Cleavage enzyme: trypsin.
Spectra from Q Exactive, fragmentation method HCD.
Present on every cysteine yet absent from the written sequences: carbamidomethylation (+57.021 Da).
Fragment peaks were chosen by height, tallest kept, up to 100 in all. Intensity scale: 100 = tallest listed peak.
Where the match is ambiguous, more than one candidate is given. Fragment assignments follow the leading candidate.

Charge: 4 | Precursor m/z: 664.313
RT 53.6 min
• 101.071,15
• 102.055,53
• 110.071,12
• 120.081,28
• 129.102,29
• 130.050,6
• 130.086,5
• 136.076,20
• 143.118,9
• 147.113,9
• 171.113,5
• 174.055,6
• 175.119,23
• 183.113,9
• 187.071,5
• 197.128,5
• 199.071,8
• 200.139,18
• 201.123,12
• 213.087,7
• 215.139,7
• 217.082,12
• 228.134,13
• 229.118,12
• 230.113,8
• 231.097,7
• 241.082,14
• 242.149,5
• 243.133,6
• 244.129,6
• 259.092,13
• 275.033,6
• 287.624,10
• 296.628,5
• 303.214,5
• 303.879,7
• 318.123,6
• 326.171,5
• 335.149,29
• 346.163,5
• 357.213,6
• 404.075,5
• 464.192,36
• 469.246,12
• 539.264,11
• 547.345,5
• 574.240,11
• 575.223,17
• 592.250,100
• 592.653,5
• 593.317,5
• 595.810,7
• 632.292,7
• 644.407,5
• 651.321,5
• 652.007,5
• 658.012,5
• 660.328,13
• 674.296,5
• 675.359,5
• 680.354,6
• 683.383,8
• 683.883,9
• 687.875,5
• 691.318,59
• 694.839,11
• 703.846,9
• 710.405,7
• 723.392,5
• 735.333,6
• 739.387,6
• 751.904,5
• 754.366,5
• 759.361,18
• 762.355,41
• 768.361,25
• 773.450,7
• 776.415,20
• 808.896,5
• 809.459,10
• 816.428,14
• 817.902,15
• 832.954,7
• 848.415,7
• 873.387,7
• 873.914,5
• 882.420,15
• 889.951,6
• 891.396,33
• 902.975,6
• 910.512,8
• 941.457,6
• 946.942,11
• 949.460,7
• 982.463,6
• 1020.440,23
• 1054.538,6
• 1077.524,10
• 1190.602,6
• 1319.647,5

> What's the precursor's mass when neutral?
Neutral mass: 2653.223 Da; formula: (m/z − 1.00728) × 4.

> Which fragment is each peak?
175.119 = y1 +R | 335.149 = y2 +C | 464.192 = y3 +E | 592.250 = y4 +Q | 296.628 = y4++ | 691.318 = y5 +V | 346.163 = y5++ | 762.355 = y6 +A | 891.396 = y7 +E | 1020.440 = y8 +E | 632.292 = y21++++ | 129.102 = b2++ +KK | 735.333 = b6 | 848.415 = b7 +L | 949.460 = b8 +T | 1077.524 = b9 +Q | 539.264 = b9++ | 1190.602 = b10 +L | 595.810 = b10++ | 1319.647 = b11 +Q[Deamidated] | 660.328 = b11++ | 703.846 = b12++ +S | 768.361 = b13++ +E | 817.902 = b14++ +V | 882.420 = b15++ +E | 946.942 = b16++ +E | 982.463 = b17++ +A | 318.123 = y2-NH3 | 574.240 = y4-H2O | 575.223 = y4-NH3 | 287.624 = y4-H2O++ | 674.296 = y5-NH3 | 873.387 = y7-H2O | 651.321 = b11-H2O++ | 694.839 = b12-H2O++ | 759.361 = b13-H2O++ | 808.896 = b14-H2O++ | 873.914 = b15-NH3++ | 143.118 = internal AV-CO | 171.113 = internal AV | 197.128 = internal LT-H2O | 199.071 = internal ES-H2O | 200.139 = internal VQ-CO | 201.123 = internal DL-CO | 215.139 = internal LT | 217.082 = internal ES | 228.134 = internal VQ | 229.118 = internal DL | 230.113 = internal TQ | 231.097 = internal EE-CO | 241.082 = internal EE-H2O | 242.149 = internal QL | 243.133 = internal LQ[Deamidated] | 259.092 = internal EE | 101.071 = imm(Q) | 102.055 = imm(E)

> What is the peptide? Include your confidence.
KKM[Oxidation]ESDLTQLQ[Deamidated]SEVEEAVQECR, probability 0.99